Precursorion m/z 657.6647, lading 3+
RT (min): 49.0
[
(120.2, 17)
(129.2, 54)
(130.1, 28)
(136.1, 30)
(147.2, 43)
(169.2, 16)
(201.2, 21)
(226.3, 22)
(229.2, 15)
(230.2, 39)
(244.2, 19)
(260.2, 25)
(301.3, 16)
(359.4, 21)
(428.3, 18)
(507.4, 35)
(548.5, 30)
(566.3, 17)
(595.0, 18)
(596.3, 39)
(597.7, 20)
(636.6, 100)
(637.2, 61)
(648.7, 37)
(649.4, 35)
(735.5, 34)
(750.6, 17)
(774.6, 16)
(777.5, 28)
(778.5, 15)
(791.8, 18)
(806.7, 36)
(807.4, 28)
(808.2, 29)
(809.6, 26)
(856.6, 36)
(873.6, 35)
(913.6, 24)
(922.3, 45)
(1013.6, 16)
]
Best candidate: KGPAFGM[Oxidation]PGVHVDGMDVLK, 99%
Molecular formula: C87H139N23O25S2
Monoisotopic mass: 1969.9754 Da
Bonds covered: 9 of 18
Measured neutral mass: 1969.972 Da
Stretches of unproven order: P3-A4, F5-V10, D13-D16
Marked peaks:
- F immonium, 120.2
- y_1-18, 129.2
- y_1, 147.2
- y_2, 260.2
- y_3, 359.4
- y_9(2+), 507.4
- b_11(2+), 548.5
- y_17(3+), 596.3
- b_12(2+), 597.7
- y_7, 777.5
- y_7 M+1, 778.5
- b_16(2+), 806.7
- y_15(2+), 809.6
- b_17(2+), 856.6
- y_18(2+), 922.3
- y_9, 1013.6

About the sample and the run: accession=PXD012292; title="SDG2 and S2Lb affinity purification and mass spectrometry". The biological source of the sample is Arabidopsis thaliana. The sample: material: seedlings; time: 10 days old. For digestion, trypsin was used. Instrument | Orbitrap Fusion. Low-resolution MS/MS; allow 0.5 m/z on fragment masses.